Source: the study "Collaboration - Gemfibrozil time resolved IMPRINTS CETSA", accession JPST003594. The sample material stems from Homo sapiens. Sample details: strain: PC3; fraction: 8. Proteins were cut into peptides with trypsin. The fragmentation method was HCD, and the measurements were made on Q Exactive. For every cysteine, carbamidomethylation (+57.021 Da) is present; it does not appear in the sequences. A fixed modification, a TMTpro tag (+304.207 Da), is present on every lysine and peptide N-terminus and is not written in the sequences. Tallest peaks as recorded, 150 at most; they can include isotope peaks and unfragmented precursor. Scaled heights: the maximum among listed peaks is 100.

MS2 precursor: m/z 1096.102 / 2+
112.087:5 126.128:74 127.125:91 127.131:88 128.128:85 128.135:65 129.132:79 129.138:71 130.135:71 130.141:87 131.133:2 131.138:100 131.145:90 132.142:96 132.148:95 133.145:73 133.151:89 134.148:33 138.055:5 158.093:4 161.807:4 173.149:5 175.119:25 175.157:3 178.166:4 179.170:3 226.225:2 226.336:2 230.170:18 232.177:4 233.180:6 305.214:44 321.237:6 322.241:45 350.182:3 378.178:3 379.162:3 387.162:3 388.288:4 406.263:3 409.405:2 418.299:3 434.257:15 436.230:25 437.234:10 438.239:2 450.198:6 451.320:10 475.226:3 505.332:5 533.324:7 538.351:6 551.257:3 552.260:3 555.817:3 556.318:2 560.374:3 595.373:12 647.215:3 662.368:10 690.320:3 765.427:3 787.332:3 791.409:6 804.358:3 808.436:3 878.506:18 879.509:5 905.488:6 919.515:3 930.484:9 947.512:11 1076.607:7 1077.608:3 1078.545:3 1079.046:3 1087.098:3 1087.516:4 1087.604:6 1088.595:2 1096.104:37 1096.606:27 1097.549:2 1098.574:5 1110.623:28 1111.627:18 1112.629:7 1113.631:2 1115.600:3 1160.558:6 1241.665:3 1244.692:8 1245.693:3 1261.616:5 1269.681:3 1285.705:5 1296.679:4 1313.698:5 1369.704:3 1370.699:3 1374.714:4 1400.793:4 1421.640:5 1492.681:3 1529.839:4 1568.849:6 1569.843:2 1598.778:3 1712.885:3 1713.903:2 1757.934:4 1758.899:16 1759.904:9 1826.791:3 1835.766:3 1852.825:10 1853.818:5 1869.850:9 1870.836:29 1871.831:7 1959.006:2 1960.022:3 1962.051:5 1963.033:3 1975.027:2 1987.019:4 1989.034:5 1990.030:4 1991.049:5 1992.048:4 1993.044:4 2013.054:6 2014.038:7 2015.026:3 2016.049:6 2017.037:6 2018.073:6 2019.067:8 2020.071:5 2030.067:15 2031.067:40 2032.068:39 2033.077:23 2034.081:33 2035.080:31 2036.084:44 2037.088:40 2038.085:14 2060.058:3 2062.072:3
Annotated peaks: 451.320 (y1 +K); 538.351 (y2 +S); 595.373 (y3 +G); 878.506 (y5 +PW); 1076.607 (y7 +PT); 1244.692 (y9 +PA); 1400.793 (y10 +R); 1529.839 (y11 +E); 765.427 (y11(2+)); 434.257 (b1 +E); 533.324 (b2 +V); 662.368 (b3 +E); 791.409 (b4 +E); 947.512 (b5 +R); 1115.600 (b7 +PA); 1313.698 (b9 +PT); 930.484 (b5-NH3); 1098.574 (b7-NH3); 1296.679 (b9-NH3); 406.263 (a1); 505.332 (a2); 919.515 (a5); 1087.604 (a7); 1285.705 (a9); 1087.098 (precursor-H2O(2+)); 1096.104 (precursor(2+)); 112.087 (imm. R-NH3); 305.214 (tag ion); 126.128 (reporter ion); 127.125 (reporter ion); 127.131 (reporter ion); 128.128 (reporter ion); 128.135 (reporter ion); 129.132 (reporter ion); 129.138 (reporter ion); 130.135 (reporter ion); 130.141 (reporter ion); 131.133 (reporter ion); 131.138 (reporter ion); 131.145 (reporter ion); 132.142 (reporter ion); 132.148 (reporter ion); 133.145 (reporter ion); 133.151 (reporter ion); 134.148 (reporter ion); 879.509 (y5 13C); 1077.608 (y7 13C); 1096.606 (precursor(2+) 13C); 1245.693 (y9 13C)
Top candidate: EVEERPAPTPWGSK (very high)
Modified residues: only the fixed ones; Elemental formula: C86[13C]14H157N21[15N]4O29; Calculated monoisotopic mass: 2190.1930 Da; Matched intensity: 66%; Organism: Homo sapiens